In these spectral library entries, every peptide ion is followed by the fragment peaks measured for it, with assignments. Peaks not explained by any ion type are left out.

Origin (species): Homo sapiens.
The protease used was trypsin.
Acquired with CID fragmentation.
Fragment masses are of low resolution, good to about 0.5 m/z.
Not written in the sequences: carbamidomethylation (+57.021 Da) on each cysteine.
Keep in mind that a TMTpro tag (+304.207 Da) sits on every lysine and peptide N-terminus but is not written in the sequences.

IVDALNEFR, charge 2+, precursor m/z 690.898
{305.25, 133} = y2-NH3
{322.25, 356} = y2
{418.33, 465} = b1
{451.37, 448} = y3
{632.40, 836} = b3
{633.21, 195} = b3+i
{682.05, 381} = parent-H2O(2+)
{749.52, 999} = y6
{963.65, 366} = y8
{1059.68, 444} = b7
Probability: 0.95